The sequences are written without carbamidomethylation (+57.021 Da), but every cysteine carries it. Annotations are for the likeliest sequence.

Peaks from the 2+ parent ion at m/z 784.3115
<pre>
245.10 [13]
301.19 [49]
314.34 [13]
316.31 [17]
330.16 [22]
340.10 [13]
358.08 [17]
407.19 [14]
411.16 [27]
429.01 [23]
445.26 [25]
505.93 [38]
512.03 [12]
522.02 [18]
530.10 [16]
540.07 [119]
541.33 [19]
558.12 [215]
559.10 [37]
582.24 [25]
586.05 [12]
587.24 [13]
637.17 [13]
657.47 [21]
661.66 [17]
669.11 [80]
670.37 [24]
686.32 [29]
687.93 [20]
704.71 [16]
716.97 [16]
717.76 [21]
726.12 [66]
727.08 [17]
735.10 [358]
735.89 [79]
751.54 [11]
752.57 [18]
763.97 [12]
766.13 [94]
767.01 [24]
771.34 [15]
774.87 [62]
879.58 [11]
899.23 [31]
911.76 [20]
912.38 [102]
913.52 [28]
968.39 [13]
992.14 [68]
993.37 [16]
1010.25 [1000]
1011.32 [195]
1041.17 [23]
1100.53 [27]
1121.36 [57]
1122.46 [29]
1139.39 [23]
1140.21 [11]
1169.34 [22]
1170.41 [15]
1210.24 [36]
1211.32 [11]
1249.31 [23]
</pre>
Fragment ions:
| m/z | ion |
|---|---|
| 301.19 | y3 |
| 330.16 | a3 |
| 411.16 | b4-H2O |
| 429.01 | b4 |
| 540.07 | b5-H2O |
| 558.12 | b5 |
| 559.10 | b5 iso1 |
| 582.24 | y6 |
| 669.11 | y7 |
| 670.37 | y13^2 |
| 686.32 | y8-H3PO4 |
| 735.10 | parent-H3PO4^2 |
| 766.13 | b7-H2O or y8-H2O |
| 899.23 | b8 |
| 912.38 | y10-H3PO4 |
| 913.52 | y10-H3PO4 iso1 |
| 992.14 | y10-H2O |
| 1010.25 | y10 |
| 1011.32 | y10 iso1 |
| 1041.17 | y11-H3PO4 |
| 1100.53 | b11 |
| 1121.36 | y11-H2O |
| 1122.46 | y11-H2O iso1 |
| 1139.39 | y11 |
| 1140.21 | y11 iso1 |
| 1169.34 | b12-H3PO4 |
| 1170.41 | b12-H3PO4 iso1 |
| 1210.24 | y12 |
| 1211.32 | y12 iso1 |
| 1249.31 | b12-H2O |
Proposed sequence: LDEAEPEDSGGS[+79.9663]PGK (highly likely, 95%)
Calculated monoisotopic mass: 1566.6087 Da
Organism: Mus musculus

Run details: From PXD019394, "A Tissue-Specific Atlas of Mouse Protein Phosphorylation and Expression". The biological source of the sample is Mus musculus. Sample details: run type: fraction series; material: testis; extract: phosphopeptides, SCX-IMAC enrichment; fraction: 4. For digestion, trypsin was used. Instrument: LTQ Orbitrap (fragmentation by CID). Fragment masses are of low resolution, good to about 0.5 m/z.